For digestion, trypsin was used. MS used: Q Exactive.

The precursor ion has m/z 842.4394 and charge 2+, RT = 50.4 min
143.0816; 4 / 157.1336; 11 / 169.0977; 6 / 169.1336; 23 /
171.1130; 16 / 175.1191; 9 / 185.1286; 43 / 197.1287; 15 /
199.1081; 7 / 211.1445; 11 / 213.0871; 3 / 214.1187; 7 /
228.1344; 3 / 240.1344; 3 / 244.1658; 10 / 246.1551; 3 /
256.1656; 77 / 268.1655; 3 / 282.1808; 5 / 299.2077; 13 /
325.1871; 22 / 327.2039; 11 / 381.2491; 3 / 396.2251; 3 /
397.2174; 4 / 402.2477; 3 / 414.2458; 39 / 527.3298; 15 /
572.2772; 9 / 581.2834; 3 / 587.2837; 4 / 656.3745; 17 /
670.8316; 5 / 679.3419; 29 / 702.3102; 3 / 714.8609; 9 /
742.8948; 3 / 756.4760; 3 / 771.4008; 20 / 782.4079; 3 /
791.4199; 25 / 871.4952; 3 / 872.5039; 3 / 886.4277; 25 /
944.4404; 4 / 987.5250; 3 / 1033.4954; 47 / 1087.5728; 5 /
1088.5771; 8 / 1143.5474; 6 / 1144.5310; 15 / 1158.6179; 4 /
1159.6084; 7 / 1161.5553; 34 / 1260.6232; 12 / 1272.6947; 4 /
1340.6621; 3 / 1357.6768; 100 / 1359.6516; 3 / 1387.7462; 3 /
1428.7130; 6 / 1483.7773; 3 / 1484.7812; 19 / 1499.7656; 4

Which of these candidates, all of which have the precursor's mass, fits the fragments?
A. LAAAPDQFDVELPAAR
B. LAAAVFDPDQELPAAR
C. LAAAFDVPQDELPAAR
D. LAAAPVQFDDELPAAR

Answer: D, LAAAPVQFDDELPAAR. Matches among the b and y ions: 14 for A, 13 for B, 14 for C and 18 for D.

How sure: 99%
Peaks accounted for: 1357.6768 -> y(12); 256.1656 -> b(3); 1033.4954 -> y(9); 185.1286 -> b(2); 414.2458 -> y(4); 1161.5553 -> y(10); 679.3419 -> y(12) 2+; 886.4277 -> y(8); 169.1336 -> int(PV-CO); 325.1871 -> int(PVQ); 771.4008 -> y(7); 656.3745 -> y(6); 197.1287 -> int(PV); 1144.5310 -> y(10)-NH3; 527.3298 -> y(5); 299.2077 -> a(4); 1260.6232 -> y(11); 327.2039 -> b(4); 211.1445 -> int(LP); 157.1336 -> a(2); 572.2772 -> y(10)-H2O 2+; 175.1191 -> y(1); 714.8609 -> y(13) 2+; 214.1187 -> int(AAA); 1428.7130 -> y(13); 1143.5474 -> y(10)-H2O; 169.0977 -> int(AP); 282.1808 -> int(LPA); 670.8316 -> y(12)-NH3 2+; 397.2174 -> y(4)-NH3; 587.2837 -> int(PVQFD); 143.0816 -> int(AA); 228.1344 -> int(VQ); 240.1344 -> int(AAP); 581.2834 -> y(10) 2+; 268.1655 -> int(APV); 396.2251 -> int(APVQ); 702.3102 -> int(PVQFDD); 246.1551 -> y(2)